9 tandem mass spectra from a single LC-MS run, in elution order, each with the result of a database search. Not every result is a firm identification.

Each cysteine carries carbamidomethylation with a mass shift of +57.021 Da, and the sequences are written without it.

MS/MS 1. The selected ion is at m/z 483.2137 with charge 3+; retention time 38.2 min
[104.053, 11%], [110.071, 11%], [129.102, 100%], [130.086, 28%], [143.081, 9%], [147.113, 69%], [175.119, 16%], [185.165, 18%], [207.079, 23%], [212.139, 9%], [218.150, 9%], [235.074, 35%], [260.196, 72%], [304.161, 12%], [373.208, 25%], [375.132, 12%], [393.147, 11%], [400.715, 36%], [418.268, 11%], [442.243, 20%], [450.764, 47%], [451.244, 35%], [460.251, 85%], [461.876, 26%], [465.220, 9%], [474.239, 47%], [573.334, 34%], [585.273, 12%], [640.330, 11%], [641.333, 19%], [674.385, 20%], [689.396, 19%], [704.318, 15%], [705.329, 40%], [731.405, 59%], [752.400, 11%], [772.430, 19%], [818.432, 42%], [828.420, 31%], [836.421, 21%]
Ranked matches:
* MM(+15.99)DTHDTNLPEK	low
* M(+15.99)MDTHDTNLPEK	low
Positional isomers that this scan does not fully resolve.
Measured neutral mass: 1446.619 Da
Interpreted peaks, assuming the first: 104.053 -> immonium M | 110.071 -> immonium H | 129.102 -> y1-H2O | 130.086 -> y1-NH3 | 147.113 -> y1 | 373.208 -> y3 | 461.876 -> precursor-CH4SO 3+ | 585.273 -> y10 2+
Another precursor seems to contribute: M(+15.99)SGTIGVER (2+, m/z 483.24): 175.119 -> y1 | 235.074 -> b2 | 304.161 -> y2 | 460.251 -> y4 | 573.334 -> y5 | 674.385 -> y6 | 731.405 -> y7 | 818.432 -> y8

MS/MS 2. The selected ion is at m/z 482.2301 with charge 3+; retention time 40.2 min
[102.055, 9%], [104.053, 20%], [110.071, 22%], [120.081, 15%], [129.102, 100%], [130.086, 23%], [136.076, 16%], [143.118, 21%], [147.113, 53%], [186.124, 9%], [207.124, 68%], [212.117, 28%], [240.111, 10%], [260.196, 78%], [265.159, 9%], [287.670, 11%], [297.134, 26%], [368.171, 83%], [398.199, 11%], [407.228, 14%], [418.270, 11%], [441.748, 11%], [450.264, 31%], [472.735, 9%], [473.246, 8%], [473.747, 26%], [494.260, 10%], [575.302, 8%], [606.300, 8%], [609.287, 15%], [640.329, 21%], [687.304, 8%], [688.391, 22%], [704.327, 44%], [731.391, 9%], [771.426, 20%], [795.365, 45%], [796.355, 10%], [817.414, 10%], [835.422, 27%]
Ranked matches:
* VKQYMGEDSPYK	high
Theoretical neutral mass: 1443.6704 Da
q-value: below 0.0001
Measured neutral mass: 1443.668 Da
Interpreted peaks: 102.055 -> immonium E | 104.053 -> immonium M | 129.102 -> y1-H2O | 130.086 -> y1-NH3 | 136.076 -> immonium Y | 147.113 -> y1 | 407.228 -> y3 | 494.260 -> y4 | 609.287 -> y5
Another precursor seems to contribute: KM(+15.99)LAEDLK (2+, m/z 482.26): 260.196 -> y2 | 575.302 -> y5 | 688.391 -> y6 | 704.327 -> b6 | 817.414 -> b7 | 835.422 -> y7

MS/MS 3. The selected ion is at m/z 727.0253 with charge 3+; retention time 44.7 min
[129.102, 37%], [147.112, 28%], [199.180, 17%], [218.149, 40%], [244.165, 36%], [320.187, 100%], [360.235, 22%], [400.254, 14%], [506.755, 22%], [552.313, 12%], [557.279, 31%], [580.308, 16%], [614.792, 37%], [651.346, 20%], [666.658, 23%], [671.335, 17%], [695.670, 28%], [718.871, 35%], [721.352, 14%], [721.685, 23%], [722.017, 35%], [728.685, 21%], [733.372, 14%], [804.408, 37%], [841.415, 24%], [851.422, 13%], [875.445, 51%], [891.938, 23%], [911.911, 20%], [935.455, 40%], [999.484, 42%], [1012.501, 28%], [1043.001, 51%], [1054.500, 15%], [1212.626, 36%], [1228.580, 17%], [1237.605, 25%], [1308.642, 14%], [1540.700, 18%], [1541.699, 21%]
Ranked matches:
* RSYDVAPHALAEDDPRNPR	low
* M(+15.99)HMRSDFSTLCRGNIIPK	very low
Different peptides fit this precursor.
Measured neutral mass: 2178.054 Da
Interpreted peaks, assuming the first: 320.187 -> y5 2+ | 721.352 -> precursor-NH3 3+ | 721.685 -> precursor-NH3 3+ isotope | 722.017 -> precursor-NH3 3+ 2nd isotope | 851.422 -> y7-H2O | 1540.700 -> b14 | 1541.699 -> b14 isotope
Another precursor seems to contribute: LLDTHAAEGTVEAK (2+, m/z 727.88): 147.112 -> y1 | 218.149 -> y2 | 580.308 -> b5 | 651.346 -> b6 | 733.372 -> y7 | 804.408 -> y8 | 875.445 -> y9 | 1012.501 -> y10 | 1228.580 -> y12 | 1237.605 -> b12 | 1308.642 -> b13

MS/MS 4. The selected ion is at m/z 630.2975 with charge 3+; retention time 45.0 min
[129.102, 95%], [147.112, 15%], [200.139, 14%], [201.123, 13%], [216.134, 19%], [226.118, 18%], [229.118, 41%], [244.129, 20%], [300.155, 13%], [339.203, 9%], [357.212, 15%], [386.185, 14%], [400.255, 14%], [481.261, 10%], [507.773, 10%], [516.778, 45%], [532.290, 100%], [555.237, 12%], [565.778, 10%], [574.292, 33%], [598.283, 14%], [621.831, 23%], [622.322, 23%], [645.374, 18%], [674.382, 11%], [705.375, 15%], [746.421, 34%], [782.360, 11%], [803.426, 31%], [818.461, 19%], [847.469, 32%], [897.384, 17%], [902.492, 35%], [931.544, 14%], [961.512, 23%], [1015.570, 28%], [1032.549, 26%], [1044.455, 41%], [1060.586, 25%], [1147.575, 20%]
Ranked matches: not identified
Measured neutral mass: 1887.871 Da

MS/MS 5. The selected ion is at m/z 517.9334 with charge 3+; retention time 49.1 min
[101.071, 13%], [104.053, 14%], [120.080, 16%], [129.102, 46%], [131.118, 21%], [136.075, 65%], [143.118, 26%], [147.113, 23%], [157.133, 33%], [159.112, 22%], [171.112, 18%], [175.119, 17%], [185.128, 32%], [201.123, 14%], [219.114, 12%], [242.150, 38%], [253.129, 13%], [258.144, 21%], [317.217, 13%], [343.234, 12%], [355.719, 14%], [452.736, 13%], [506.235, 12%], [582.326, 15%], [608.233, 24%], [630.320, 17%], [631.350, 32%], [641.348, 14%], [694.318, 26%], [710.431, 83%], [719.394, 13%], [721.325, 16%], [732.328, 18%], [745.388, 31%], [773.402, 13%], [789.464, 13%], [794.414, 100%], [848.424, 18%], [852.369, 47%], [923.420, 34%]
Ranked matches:
* KALPGDYIATM(+15.99)EAR	high
Theoretical neutral mass: 1550.7763 Da
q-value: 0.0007
Species: Bacteroides intestinalis
Measured neutral mass: 1550.778 Da
Interpreted peaks: 104.053 -> immonium M | 136.075 -> immonium Y | 175.119 -> y1 | 582.326 -> b6 | 630.320 -> y6-CH4SO | 694.318 -> y6 | 745.388 -> b7

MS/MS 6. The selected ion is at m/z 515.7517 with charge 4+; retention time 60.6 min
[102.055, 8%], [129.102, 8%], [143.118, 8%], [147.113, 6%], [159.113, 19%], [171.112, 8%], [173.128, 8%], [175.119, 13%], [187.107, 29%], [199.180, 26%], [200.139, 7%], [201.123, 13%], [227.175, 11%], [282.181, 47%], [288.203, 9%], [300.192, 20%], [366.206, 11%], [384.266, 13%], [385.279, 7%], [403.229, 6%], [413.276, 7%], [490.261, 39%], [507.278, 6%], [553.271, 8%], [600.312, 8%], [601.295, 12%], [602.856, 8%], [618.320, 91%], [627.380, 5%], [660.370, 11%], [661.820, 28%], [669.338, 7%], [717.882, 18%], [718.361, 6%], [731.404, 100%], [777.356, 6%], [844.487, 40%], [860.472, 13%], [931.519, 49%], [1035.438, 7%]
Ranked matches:
* NIGPAIEEMAANEHLDAHK	low
Measured neutral mass: 2058.978 Da
Interpreted peaks: 102.055 -> immonium E | 129.102 -> y1-H2O | 147.113 -> y1 | 200.139 -> a2 | 553.271 -> y10 2+
Another precursor seems to contribute: VSIIQSIDR (2+, m/z 515.80): 175.119 -> y1 | 187.107 -> b2 | 300.192 -> b3 | 403.229 -> y3 | 413.276 -> b4 | 490.261 -> y4 | 618.320 -> y5 | 731.404 -> y6 | 844.487 -> y7 | 931.519 -> y8

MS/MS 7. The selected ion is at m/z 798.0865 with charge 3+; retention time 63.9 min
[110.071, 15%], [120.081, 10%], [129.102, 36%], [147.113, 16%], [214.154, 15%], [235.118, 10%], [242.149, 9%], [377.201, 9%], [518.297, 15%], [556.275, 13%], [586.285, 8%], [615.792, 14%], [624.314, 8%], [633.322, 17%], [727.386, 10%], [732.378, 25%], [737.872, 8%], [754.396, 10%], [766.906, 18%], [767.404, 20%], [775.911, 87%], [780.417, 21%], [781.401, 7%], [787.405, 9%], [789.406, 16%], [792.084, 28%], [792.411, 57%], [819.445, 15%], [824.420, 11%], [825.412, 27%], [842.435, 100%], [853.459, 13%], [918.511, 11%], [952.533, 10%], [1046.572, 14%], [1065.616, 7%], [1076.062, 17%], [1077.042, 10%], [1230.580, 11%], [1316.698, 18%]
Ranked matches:
* QLTLDRDPHGNVQVSLIETEK	very high
Theoretical neutral mass: 2391.2394 Da
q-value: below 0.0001
Measured neutral mass: 2391.238 Da
Interpreted peaks: 110.071 -> immonium H | 129.102 -> y1-H2O | 147.113 -> y1 | 214.154 -> a2 | 235.118 -> internal PH | 242.149 -> b2 | 377.201 -> y3 | 615.792 -> b11-NH3 2+ | 624.314 -> b11 2+ | 727.386 -> y13 2+ | 737.872 -> b13 2+ | 766.906 -> y14-H2O 2+ | 767.404 -> y14-NH3 2+ | 775.911 -> y14 2+ | 787.405 -> b14 2+ | 792.084 -> precursor-H2O 3+ | 792.411 -> precursor-NH3 3+ | 819.445 -> y7 | 824.420 -> b7-H2O | 825.412 -> b7-NH3 | 842.435 -> b7 | 918.511 -> y8 | 1046.572 -> y9 | 1076.062 -> y19 2+ | 1230.580 -> b11-NH3 | 1316.698 -> y12

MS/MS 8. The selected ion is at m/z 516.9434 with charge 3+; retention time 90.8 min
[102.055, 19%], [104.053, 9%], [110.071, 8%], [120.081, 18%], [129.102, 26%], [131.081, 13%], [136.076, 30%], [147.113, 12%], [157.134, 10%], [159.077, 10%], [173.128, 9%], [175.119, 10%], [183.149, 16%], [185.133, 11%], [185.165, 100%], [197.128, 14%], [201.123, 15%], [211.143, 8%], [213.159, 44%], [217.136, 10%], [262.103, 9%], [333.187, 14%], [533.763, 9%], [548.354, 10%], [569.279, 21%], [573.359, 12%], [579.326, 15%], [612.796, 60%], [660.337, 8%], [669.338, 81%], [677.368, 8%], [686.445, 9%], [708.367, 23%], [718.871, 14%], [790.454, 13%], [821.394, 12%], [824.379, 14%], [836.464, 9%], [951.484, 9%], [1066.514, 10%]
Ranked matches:
* EIEAAGYELALLEK	low
Measured neutral mass: 1547.808 Da
Interpreted peaks: 102.055 -> a1 | 129.102 -> y1-H2O | 136.076 -> immonium Y | 147.113 -> y1 | 573.359 -> y5 | 686.445 -> y6
Another precursor seems to contribute: LVLSADDKEFVGTR (3+, m/z 517.28): 175.119 -> y1 | 213.159 -> b2 | 333.187 -> y3 | 579.326 -> y5 | 708.367 -> y6 | 836.464 -> y7 | 951.484 -> y8 | 1066.514 -> y9

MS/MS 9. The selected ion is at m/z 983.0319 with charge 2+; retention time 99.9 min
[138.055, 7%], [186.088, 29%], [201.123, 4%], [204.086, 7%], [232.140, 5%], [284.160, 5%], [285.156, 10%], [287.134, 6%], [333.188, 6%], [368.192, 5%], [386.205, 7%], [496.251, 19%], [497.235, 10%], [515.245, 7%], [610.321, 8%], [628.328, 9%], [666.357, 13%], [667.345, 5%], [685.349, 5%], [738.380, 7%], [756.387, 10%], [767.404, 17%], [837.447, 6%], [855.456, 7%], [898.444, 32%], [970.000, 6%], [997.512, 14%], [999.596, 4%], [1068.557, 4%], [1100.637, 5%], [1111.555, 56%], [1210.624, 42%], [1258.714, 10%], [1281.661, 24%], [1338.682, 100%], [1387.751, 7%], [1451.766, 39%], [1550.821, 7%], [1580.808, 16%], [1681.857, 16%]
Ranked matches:
* ITSIYEGTTQLQTVAAIR	high
Theoretical neutral mass: 1964.0579 Da
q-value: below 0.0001
Measured neutral mass: 1964.049 Da
Interpreted peaks: 284.160 -> b3-H2O | 767.404 -> y14-NH3 2+ | 999.596 -> y9 | 1100.637 -> y10 | 1258.714 -> y12 | 1387.751 -> y13 | 1550.821 -> y14
Another precursor seems to contribute: GQVTELGAVNVMTGIYTGR (2+, m/z 983.51): 186.088 -> b2 | 232.140 -> y2 | 285.156 -> b3 | 333.188 -> y3 | 386.205 -> b4 | 496.251 -> y4 | 515.245 -> b5 | 628.328 -> b6 | 666.357 -> y6 | 685.349 -> b7 | 756.387 -> b8 | 855.456 -> b9 | 898.444 -> y8 | 997.512 -> y9 | 1111.555 -> y10 | 1210.624 -> y11 | 1281.661 -> y12 | 1338.682 -> y13 | 1451.766 -> y14 | 1580.808 -> y15 | 1681.857 -> y16

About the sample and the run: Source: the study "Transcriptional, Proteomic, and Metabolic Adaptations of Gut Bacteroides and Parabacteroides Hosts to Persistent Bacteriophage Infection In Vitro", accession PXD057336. Digestion protease: trypsin. Mass spectrometer Orbitrap Exploris 480, fragmentation HCD.